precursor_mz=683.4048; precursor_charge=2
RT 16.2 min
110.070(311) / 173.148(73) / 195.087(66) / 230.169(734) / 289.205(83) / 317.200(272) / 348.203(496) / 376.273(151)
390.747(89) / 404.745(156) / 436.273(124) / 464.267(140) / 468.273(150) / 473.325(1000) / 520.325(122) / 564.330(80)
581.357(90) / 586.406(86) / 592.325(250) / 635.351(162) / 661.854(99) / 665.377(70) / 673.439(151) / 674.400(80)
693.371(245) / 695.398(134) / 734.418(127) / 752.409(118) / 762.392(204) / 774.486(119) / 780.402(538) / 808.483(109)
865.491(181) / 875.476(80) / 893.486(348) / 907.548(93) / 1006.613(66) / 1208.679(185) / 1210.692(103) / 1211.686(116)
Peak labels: {"y(2)": 473.33, "tag ion": 230.17, "b(5)": 780.40, "b(6)": 893.49, "b(1)": 317.20, "b(3)": 592.33, "b(4)": 693.37, "b(5)-H2O": 762.39, "a(6)": 865.49, "y(1)": 376.27, "y(4)": 673.44, "b(2)": 464.27, "a(2)": 436.27, "y(5)": 774.49, "a(5)": 752.41, "y(3)": 586.41, "a(1)": 289.21, "a(3)": 564.33, "precursor-H2O++": 674.40, "b(6)-H2O": 875.48, "a(4)": 665.38}
Ranked matches:
1) [+229.1629]-SFQTSLPK[+229.1629] (99%)
Error: -8.7 ppm; Share of listed intensity explained: 65%; Cleavages seen: 7 of 7; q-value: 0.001; Neutral mass: 1364.795 Da; Order not fixed by the main ion series: none

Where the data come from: Enzyme used for proteolysis: trypsin. The technique used to fragment the peptides was HCD.